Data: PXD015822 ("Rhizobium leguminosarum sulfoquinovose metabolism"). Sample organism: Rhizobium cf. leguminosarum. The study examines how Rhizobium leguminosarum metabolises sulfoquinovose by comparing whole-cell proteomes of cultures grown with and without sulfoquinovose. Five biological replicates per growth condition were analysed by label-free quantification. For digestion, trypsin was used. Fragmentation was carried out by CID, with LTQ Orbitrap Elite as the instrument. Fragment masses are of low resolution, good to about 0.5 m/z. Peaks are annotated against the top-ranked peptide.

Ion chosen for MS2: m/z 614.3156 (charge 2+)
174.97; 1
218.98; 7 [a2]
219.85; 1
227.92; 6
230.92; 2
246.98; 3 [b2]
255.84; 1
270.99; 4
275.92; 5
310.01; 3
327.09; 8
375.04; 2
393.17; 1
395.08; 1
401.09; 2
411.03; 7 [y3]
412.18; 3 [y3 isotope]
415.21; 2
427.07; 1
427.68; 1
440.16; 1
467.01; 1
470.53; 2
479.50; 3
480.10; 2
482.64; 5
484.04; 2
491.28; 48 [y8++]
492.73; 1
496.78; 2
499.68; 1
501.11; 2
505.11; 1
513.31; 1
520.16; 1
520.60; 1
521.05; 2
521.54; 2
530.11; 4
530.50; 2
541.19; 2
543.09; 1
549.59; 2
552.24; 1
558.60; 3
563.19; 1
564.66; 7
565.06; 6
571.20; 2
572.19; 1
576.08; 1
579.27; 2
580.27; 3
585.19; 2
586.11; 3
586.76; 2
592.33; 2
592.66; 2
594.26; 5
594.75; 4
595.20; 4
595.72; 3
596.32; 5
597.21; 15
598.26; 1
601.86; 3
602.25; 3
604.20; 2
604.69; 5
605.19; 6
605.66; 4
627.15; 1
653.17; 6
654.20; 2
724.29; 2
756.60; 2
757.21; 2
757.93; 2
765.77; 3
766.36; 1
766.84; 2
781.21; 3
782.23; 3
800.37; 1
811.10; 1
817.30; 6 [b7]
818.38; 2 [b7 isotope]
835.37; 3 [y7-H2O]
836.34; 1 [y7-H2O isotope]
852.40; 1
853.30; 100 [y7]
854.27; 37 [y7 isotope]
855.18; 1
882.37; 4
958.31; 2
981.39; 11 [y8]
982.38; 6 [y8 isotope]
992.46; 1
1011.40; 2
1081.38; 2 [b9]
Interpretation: VFKPETDYTK
Chance of being right: 99%
Bond coverage: 4 of 9
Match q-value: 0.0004
Measured neutral mass: 1226.617 Da
Order taken from the database: V1-F2, P4-D7, Y8-T9